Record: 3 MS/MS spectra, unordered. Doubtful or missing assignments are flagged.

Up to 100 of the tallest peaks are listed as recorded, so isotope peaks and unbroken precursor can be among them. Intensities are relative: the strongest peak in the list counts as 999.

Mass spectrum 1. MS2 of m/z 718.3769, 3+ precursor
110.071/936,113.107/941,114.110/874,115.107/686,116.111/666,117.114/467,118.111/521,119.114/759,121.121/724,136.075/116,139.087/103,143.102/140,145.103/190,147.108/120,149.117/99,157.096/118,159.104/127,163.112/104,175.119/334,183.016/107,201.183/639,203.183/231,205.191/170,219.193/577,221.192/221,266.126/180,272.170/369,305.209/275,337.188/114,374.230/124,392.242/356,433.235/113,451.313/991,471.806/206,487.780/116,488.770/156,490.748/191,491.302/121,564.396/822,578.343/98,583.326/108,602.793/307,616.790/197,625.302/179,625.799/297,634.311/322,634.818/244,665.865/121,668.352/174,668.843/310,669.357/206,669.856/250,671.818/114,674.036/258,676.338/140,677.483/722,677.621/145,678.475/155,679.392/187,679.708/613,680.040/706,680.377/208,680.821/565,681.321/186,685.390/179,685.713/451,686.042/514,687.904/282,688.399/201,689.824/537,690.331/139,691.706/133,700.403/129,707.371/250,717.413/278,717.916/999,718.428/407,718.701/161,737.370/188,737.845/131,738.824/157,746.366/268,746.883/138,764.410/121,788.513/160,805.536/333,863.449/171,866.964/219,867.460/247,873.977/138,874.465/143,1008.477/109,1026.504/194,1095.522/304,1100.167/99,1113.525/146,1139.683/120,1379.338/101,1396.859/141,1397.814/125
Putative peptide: [+304.2054]-SVSES[+79.9663]SYSHQLIK[+304.2054]
Reliability: 55%
Close rivals: [+304.2054]-SVSESS[+79.9663]YSHQLIK[+304.2054] - 30%; [+304.2054]-SVSESSYS[+79.9663]HQLIK[+304.2054] - 10%
Localization is not certain.
Fragment assignments (best match): imm H (110.071) | reporter (113.107) | reporter (114.110) | reporter (115.107) | reporter (116.111) | reporter (117.114) | reporter (118.111) | reporter (119.114) | reporter (121.121) | imm Y (136.075) | tag ion (305.209) | b1 (392.242) | y1 (451.313) | y5^2+ (471.806) | b2 (491.302) | y2 (564.396) | b3 (578.343) | b9-H3PO4^2+ (625.799) | y3 (677.483) | a4 (679.392) | p-H3PO4^3+ (685.713) | p-H3PO4^3+ 13C (686.042) | b10-H3PO4^2+ (689.824) | b10-H3PO4^2+ 13C (690.331) | b4 (707.371) | b10^2+ (738.824) | b11-H3PO4^2+ (746.366) | y4-NH3 (788.513) | y4 (805.536) | b6-H3PO4 (863.449) | b7-H3PO4 (1026.504) | b8-H3PO4 (1113.525)

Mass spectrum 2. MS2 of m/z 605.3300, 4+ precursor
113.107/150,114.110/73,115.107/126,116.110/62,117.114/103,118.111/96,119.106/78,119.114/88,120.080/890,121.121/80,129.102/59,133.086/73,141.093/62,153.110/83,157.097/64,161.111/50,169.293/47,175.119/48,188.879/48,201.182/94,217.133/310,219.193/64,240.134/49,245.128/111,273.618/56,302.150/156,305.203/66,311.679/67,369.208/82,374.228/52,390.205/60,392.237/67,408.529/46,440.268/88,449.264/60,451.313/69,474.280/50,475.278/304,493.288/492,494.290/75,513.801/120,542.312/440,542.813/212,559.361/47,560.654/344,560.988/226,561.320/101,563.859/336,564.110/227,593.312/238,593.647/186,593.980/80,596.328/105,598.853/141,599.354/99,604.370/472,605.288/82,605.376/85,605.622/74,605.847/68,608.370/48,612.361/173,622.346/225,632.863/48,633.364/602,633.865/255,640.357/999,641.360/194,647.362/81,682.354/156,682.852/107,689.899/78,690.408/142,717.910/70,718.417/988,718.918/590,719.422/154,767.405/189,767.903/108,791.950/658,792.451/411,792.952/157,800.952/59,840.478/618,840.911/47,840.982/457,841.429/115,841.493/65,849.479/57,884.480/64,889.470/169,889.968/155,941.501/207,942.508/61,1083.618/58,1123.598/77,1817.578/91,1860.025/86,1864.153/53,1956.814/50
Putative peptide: [+304.2054]-STFPFGIS[+79.9663]LGFGK[+304.2054]TNR selected as M+1
Reliability: 99%
Fragment assignments: reporter (113.107) | reporter (114.110) | reporter (115.107) | reporter (116.110) | reporter (117.114) | reporter (118.111) | reporter (119.106) | reporter (119.114) | reporter (121.121) | y1 (175.119) | internal FP-CO (217.133) | internal FP (245.128) | internal PFG (302.150) | y3 (390.205) | b1 (392.237) | y5^2+ (440.268) | b2-H2O (475.278) | b2 (493.288) | b2 13C (494.290) | y6^2+ (513.801) | y7^2+ (542.312) | y7^2+ 13C (542.813) | y13^3+ (593.312) | y13^3+ 13C (593.647) | y13^3+ 13C2 (593.980) | y8^2+ (598.853) | y8^2+ 13C (599.354) | a3 (612.361) | b3-H2O (622.346) | y9-H3PO4^2+ (633.364) | y9-H3PO4^2+ 13C (633.865) | b3 (640.357) | b3 13C (641.360) | y9^2+ (682.354) | y9^2+ 13C (682.852) | y10-H3PO4^2+ (689.899) | y10-H3PO4^2+ 13C (690.408) | y11-H3PO4^2+ (718.417) | y11-H3PO4^2+ 13C (718.918) | y11-H3PO4^2+ 13C2 (719.422) | y11^2+ (767.405) | y11^2+ 13C (767.903) | y12-H3PO4^2+ (791.950) | y12-H3PO4^2+ 13C (792.451) | y12-H3PO4^2+ 13C2 (792.952) | y13-H3PO4^2+ (840.478) | y13-H3PO4^2+ 13C (840.982) | y13-H3PO4^2+ 13C2 (841.493) | b5 (884.480) | y13^2+ (889.470) | y13^2+ 13C (889.968) | b6 (941.501) | b6 13C (942.508) | y7 (1083.618) | b8-H3PO4 (1123.598)

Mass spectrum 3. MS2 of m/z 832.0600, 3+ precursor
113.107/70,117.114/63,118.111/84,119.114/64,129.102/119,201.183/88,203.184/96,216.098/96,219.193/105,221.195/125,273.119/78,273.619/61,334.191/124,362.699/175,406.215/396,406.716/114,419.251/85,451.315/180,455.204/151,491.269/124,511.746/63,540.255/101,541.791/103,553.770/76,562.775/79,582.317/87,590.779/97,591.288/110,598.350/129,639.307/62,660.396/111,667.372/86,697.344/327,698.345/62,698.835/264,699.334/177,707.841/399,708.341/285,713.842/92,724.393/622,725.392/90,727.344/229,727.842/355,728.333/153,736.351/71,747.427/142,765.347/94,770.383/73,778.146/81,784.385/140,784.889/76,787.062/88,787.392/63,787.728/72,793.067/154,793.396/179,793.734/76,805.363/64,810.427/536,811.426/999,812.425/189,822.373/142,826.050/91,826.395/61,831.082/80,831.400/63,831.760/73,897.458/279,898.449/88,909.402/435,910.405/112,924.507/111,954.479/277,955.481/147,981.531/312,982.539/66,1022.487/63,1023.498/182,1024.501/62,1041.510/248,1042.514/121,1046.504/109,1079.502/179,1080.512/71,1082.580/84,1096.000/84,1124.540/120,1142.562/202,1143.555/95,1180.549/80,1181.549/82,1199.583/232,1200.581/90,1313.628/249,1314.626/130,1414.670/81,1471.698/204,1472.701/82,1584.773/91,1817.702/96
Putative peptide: [+304.2054]-NYDLSGSTGNTGLSGS[+79.9663]M[+15.9949]K[+304.2054] selected as M+1
Reliability: 99%
Fragment assignments: reporter (113.107) | reporter (117.114) | reporter (118.111) | reporter (119.114) | internal NT (216.098) | internal TGN (273.119) | y3-H3PO4^2+ (334.191) | y4-H3PO4^2+ (362.699) | y5-H3PO4^2+ (406.215) | y5-H3PO4^2+ 13C (406.716) | b1 (419.251) | y1 (451.315) | y5^2+ (455.204) | y7-H3PO4^2+ (491.269) | y6^2+ (511.746) | y7^2+ (540.255) | y8-H3PO4^2+ (541.791) | b2 (582.317) | y8^2+ (590.779) | y8^2+ 13C (591.288) | y2 (598.350) | y3-H3PO4 (667.372) | b3 (697.344) | b3 13C (698.345) | y4-H3PO4 (724.393) | y4-H3PO4 13C (725.392) | y3 (765.347) | b4 (810.427) | y5-H3PO4 (811.426) | y5-H3PO4 13C (812.425) | y4 (822.373) | p-NH3^3+ (826.050) | p-NH3^3+ 13C (826.395) | b5 (897.458) | b5 13C (898.449) | y5 (909.402) | y5 13C (910.405) | y6-H3PO4 (924.507) | b6 (954.479) | b6 13C (955.481) | y7-H3PO4 (981.531) | y7-H3PO4 13C (982.539) | y6 (1022.487) | b7-H2O (1023.498) | b7-H2O 13C (1024.501) | b7 (1041.510) | b7 13C (1042.514) | y7 (1079.502) | y7 13C (1080.512) | y8-H3PO4 (1082.580) | b8-H2O (1124.540) | b8 (1142.562) | b8 13C (1143.555) | y8 (1180.549) | y8 13C (1181.549) | b9 (1199.583) | b9 13C (1200.581) | b10 (1313.628) | b10 13C (1314.626) | b11 (1414.670) | b12 (1471.698) | b12 13C (1472.701) | b13 (1584.773)

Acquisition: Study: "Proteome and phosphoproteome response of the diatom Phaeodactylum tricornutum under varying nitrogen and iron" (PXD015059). The origin of the sample is Phaeodactylum tricornutum. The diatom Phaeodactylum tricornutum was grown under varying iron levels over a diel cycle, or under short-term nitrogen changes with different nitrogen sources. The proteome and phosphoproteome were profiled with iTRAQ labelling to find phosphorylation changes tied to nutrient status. Instrument of acquisition: LTQ Orbitrap Velos.